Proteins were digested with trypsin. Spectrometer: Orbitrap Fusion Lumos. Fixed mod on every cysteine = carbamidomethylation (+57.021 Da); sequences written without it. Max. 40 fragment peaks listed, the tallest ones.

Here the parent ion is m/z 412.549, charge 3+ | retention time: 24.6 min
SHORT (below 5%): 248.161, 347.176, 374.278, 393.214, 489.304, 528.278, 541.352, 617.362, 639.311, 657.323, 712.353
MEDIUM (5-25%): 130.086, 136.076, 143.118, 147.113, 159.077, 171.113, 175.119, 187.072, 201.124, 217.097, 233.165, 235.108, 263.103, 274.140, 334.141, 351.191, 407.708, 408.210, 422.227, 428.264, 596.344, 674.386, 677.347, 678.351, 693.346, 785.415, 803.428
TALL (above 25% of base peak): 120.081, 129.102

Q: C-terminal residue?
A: That is lysine (K).

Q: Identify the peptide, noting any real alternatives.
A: FDAVEGGADKVK (firm)

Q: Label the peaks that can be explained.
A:
  120.081 imm. F
  129.102 y1-H2O
  130.086 y1-NH3
  143.118 int AV-CO
  147.113 y1
  159.077 int DA-CO
  171.113 int AV
  187.072 int DA
  235.108 a2
  263.103 b2
  334.141 b3
  374.278 y3
  393.214 y8-H2O++
  489.304 y4
  617.362 y6
  674.386 y7
  785.415 y8-H2O
  803.428 y8
Likely also present: RGHAVGDIPGVR/3 at m/z 411.90, with y1 175.119, b3 351.191, b4 422.227, y4 428.264, b7 693.346